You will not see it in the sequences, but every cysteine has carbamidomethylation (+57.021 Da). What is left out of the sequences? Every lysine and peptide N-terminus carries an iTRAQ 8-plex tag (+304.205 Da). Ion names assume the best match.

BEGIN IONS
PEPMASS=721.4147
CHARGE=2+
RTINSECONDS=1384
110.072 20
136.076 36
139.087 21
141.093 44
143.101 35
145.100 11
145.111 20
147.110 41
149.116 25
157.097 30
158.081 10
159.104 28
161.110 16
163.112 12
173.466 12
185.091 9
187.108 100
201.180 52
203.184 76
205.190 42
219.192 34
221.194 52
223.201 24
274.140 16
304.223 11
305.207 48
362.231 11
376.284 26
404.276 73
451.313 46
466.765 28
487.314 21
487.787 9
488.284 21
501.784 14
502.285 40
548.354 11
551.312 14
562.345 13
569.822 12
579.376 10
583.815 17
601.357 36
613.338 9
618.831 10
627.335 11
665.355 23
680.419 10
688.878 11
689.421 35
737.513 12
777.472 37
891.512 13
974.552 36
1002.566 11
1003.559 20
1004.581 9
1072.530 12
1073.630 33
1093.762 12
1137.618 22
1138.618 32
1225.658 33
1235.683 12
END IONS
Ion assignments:
- y1+ +K, 451.313
- y2+ +Q, 579.376
- y3+ +T, 680.419
- y4+ +P, 777.472
- y5+ +N, 891.512
- b1+ +V, 404.276
- b2+ +M[Oxidation], 551.312
- b3+ +N, 665.355
- y2-NH3+, 562.345
- y6-CH4SO+, 974.552
- b2-CH4SO+, 487.314
- b3-CH4SO+, 601.357
- a1+, 376.284
- tag ion, 305.207
Candidates:
* VM[Oxidation]NPTQK - high
PTMs: oxidation on M2 | Formula: C48[13C]14H108N16[15N]2O18S | Cleavages seen: 6 of 6 | Species: Sus scrofa

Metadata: The sample comes from Sus scrofa domesticus. The digesting enzyme was trypsin. Precursors were fragmented using HCD; instrument: Orbitrap Fusion.